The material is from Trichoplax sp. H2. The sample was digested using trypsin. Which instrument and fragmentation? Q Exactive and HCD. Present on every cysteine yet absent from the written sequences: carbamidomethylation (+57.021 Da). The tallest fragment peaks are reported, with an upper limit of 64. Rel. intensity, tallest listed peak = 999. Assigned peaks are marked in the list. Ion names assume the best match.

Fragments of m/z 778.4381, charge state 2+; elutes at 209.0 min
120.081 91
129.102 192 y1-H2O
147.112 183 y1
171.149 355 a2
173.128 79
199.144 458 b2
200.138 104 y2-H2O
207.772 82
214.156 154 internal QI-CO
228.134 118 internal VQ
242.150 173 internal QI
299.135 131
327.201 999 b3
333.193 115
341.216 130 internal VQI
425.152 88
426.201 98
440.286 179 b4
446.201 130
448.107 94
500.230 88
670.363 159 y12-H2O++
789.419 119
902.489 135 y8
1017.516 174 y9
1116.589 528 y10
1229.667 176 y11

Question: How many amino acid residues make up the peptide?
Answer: Residue count: 14.

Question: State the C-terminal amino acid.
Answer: It is lysine (K).

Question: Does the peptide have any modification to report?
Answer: No, nothing to report.

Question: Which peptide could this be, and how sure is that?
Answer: VVQIVDLQDQSIAK
ID confidence: firm, 99%

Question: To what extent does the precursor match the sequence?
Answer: Theoretical m/z = 778.4381, thus error = 0.0 ppm.

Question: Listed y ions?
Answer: y1, y8, y9, y10 and y11.

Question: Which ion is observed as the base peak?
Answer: The peak at m/z 327.201 comes from b3, that is, the first 3 residues (VVQ), charge 1+.

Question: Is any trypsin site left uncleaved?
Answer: No site was missed.